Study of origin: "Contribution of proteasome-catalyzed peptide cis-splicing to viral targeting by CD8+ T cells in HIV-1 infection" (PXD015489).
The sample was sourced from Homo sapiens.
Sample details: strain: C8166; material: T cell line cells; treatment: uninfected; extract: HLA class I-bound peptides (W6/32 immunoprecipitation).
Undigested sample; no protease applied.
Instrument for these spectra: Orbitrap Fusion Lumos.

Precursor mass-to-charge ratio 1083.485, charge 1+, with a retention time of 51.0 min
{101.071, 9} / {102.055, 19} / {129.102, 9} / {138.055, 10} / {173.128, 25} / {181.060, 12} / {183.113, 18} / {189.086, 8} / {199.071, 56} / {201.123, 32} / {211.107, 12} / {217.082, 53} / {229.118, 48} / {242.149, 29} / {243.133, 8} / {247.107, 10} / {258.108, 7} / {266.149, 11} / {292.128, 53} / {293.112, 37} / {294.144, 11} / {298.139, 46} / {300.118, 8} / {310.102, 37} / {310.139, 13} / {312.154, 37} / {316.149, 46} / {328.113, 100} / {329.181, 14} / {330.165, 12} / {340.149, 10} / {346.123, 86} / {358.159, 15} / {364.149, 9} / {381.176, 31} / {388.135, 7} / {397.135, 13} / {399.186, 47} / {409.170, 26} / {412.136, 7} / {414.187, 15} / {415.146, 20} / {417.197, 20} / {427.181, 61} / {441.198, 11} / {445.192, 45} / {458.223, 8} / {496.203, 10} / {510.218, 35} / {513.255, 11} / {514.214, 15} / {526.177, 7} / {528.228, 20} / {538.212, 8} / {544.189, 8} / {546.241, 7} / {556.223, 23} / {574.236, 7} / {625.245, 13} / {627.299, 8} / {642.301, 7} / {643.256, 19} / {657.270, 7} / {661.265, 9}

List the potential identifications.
{"ESEVESLQY": "99%"}

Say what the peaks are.
mz,ion
346.12,b3
427.18,b4-18
217.08,b2
292.13,y2-18
316.15,int. SEV
298.14,int. SEV-18
445.19,b4
312.15,int. ESL-18
556.22,b5-18
417.20,a4
102.06,a1
643.26,b6-18
358.16,int. EVE
329.18,int. SLQ
310.14,y2
330.17,int. ESL
340.15,int. EVE-18
101.07,imm. Q
661.27,b6
189.09,a2
458.22,int. ESLQ
574.24,b5
546.24,a5

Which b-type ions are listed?
b2, b3, b4, b5 and b6.

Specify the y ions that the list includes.
y2.